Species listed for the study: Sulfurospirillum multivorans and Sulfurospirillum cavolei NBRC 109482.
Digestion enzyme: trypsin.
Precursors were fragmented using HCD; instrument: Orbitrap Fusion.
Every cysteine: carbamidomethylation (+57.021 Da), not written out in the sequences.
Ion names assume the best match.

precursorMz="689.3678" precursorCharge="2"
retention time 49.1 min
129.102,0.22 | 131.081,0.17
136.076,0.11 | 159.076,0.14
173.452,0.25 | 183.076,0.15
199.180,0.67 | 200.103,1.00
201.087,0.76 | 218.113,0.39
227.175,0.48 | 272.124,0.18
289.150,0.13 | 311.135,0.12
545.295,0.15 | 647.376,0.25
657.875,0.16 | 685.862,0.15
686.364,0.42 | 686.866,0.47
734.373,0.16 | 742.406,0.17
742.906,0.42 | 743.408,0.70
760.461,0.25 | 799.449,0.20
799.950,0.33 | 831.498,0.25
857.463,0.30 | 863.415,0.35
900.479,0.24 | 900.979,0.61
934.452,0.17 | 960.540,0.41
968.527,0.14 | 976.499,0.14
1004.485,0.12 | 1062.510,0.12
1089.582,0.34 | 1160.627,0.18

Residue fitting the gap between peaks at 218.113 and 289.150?
Delta = 71.037; match: alanine (A) (residue mass 71.037).

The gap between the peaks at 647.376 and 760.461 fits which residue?
The interval measures 113.085 and matches leucine or isoleucine (L/I), residue mass 113.084.

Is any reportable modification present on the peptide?
No.

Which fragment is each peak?
136.076 immonium Y | 199.180 a2 | 200.103 y2-H2O | 201.087 y2-NH3 | 218.113 y2 | 227.175 b2 | 272.124 y3-NH3 | 289.150 y3 | 545.295 b9(2+) | 647.376 b5 | 760.461 b6 | 831.498 b7 | 960.540 b8 | 1089.582 b9 | 1160.627 b10

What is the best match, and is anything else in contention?
ILYKEIAEEAQA (near certain, 99%)

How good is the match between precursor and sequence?
Error +1.7 ppm vs. calculated m/z 689.3666.

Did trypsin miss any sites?
Total missed: 1 (after K4).

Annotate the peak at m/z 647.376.
You are looking at b5 at m/z 647.376, which corresponds to the first 5 residues (ILYKE), charge 1+.

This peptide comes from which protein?
C4-type zinc ribbon domain-containing protein (SMUL_2294, A0AA86APM3, Sulfurospirillum multivorans), residues 229 to 240.